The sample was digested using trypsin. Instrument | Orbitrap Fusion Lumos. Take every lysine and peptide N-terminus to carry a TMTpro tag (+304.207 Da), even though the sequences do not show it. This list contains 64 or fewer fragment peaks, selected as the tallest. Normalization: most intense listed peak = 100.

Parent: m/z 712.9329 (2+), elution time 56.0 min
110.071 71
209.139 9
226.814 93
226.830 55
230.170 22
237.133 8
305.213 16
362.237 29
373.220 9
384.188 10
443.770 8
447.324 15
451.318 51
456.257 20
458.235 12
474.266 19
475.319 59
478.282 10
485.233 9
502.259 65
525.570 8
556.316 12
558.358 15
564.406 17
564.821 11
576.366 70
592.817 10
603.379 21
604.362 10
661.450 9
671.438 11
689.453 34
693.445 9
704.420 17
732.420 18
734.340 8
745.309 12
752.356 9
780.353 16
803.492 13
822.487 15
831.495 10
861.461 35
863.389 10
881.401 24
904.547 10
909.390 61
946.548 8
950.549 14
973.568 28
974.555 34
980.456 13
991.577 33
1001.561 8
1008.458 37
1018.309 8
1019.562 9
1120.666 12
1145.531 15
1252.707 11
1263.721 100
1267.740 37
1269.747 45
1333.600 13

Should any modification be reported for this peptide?
Yes, it has deamidation on Q5.

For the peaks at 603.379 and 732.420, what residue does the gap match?
The residue matching the gap of 129.041 is glutamate (E), residue mass 129.043.

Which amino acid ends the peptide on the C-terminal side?
Lysine, written K.

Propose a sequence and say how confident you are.
GIQEQ(deam)LK
Conf.: almost certain, 99%
Other possibilities: -

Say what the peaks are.
451.318 (y1); 564.406 (y2); 693.445 (y3); 822.487 (y4); 950.549 (y5); 362.237 (b1); 475.319 (b2); 603.379 (b3); 732.420 (b4); 861.461 (b5); 974.555 (b6); 447.324 (a2); 946.548 (a6); 704.420 (p-17^2+); 305.213 (intact tag)